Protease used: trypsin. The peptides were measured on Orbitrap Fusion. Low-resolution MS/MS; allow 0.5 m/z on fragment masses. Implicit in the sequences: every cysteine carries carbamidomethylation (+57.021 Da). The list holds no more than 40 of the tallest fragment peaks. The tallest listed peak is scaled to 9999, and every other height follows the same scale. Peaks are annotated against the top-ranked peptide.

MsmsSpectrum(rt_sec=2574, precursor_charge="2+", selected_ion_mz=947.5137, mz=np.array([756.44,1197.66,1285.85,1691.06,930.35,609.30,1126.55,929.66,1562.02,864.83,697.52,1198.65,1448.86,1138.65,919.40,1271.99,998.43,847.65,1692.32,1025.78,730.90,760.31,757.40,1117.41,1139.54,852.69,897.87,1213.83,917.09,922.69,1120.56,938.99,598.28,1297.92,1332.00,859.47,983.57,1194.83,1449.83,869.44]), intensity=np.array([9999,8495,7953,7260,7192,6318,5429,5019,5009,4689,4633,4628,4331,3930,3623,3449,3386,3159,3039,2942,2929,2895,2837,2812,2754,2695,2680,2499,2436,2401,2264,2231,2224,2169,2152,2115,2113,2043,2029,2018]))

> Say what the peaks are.
609.30 is y_5; 756.44 is y_6 +F; 869.44 is y_7 +L; 998.43 is y_8 +E; 1126.55 is y_9 +Q; 1197.66 is y_10 +A; 598.28 is b_5; 697.52 is b_6 +V; 1025.78 is b_9 +AQE; 1138.65 is b_10 +L; 1285.85 is b_11 +F; 1448.86 is b_12 +Y; 1562.02 is b_13 +L; 1691.06 is b_14 +E; 1120.56 is b_10-18; 757.40 is y_6+i; 1139.54 is b_10+i; 1198.65 is y_10+i; 1449.83 is b_12+i

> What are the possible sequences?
{"LLEELVAQELFYLEGK": "99%"}